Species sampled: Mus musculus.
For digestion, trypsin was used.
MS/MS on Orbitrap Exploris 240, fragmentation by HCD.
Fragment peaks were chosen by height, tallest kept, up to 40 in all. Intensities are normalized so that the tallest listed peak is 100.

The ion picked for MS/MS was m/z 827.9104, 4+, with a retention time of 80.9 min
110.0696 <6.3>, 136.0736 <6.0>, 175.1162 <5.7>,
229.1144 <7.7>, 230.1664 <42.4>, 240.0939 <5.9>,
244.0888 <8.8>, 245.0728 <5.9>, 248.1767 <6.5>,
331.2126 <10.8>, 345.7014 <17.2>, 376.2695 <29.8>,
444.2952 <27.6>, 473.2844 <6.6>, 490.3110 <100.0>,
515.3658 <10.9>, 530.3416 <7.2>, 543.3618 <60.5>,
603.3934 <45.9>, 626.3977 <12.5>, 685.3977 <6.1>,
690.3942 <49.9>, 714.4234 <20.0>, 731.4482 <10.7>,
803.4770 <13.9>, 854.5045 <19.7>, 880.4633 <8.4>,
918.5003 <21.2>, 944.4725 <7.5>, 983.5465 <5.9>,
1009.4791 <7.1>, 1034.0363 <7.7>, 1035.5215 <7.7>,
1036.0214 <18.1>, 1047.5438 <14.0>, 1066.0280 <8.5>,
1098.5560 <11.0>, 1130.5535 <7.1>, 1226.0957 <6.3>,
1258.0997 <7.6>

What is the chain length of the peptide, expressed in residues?
Peptide length = 24 residues.

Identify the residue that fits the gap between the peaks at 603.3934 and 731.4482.
The gap is 128.0548, which matches glutamine (Q), residue mass 128.0586.

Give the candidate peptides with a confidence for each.
#1 [+229.1629]-TLVM[+15.9949]LDEQGEQLERIEEGM[+15.9949]DQINK[+229.1629] 99%

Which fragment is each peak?
int LD at 229.1144, intact tag at 230.1664, int DQ at 244.0888, int DE at 245.0728, b1 at 331.2126, y1 at 376.2695, b2 at 444.2952, y2-NH3 at 473.2844, y2 at 490.3110, a3 at 515.3658, b3 at 543.3618, y3 at 603.3934, b4-CH4SO at 626.3977, b4 at 690.3942, y4-NH3 at 714.4234, y4 at 731.4482, b5 at 803.4770, b6-CH4SO at 854.5045, b6 at 918.5003, b14 2+ at 944.4725, b7-CH4SO at 983.5465, b7 at 1047.5438

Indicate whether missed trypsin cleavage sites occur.
1 skipped, after R14.

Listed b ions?
b1, b2, b3, b4, b5, b6, b7 and b14.